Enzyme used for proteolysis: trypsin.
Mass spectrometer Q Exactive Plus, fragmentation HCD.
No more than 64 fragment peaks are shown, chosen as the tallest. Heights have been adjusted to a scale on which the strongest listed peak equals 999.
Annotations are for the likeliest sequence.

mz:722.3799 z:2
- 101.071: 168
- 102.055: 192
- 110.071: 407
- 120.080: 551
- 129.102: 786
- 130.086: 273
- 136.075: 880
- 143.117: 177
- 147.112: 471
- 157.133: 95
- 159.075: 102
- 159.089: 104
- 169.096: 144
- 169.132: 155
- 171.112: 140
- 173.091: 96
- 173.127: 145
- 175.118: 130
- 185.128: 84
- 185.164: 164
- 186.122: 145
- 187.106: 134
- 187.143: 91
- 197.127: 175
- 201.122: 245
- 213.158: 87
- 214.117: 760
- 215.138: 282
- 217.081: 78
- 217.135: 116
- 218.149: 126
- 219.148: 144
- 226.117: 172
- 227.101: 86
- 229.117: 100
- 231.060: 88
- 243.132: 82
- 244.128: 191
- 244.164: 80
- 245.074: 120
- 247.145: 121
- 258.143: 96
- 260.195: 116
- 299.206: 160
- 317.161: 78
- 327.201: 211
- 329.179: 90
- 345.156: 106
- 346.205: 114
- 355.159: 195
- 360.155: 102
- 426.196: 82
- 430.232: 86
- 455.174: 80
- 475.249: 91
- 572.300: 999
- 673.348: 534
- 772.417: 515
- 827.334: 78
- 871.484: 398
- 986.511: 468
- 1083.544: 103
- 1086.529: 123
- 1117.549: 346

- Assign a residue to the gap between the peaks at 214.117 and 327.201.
  The spacing comes out at 113.084. That corresponds to leucine or isoleucine (L/I), residue mass 113.084.

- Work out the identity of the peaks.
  {"147.112": "y1", "218.149": "y2", "346.205": "y3", "475.249": "y4", "572.300": "y5", "673.348": "y6", "772.417": "y7", "871.484": "y8", "986.511": "y9", "1117.549": "y10", "214.117": "b3", "327.201": "b4", "129.102": "y1-H2O", "130.086": "y1-NH3", "201.122": "y2-NH3", "329.179": "y3-NH3", "186.122": "a3", "299.206": "a4", "185.164": "VI-CO internal", "213.158": "VI internal", "227.101": "PE internal", "355.159": "PEQ internal", "360.155": "IMD internal", "426.196": "PEQA internal", "101.071": "imm(Q)", "102.055": "imm(E)"}

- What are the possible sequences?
  GGVIMDVVTPEQAK
Match confidence: 0.99
Other contenders: none

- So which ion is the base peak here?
  The annotation at m/z 572.300 is y5, which stands for the last 5 residues (PEQAK), charge 1+.

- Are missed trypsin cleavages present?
  No site was missed.

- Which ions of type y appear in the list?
  y1, y2, y3, y4, y5, y6, y7, y8, y9 and y10.

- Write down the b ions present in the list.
  b3 and b4.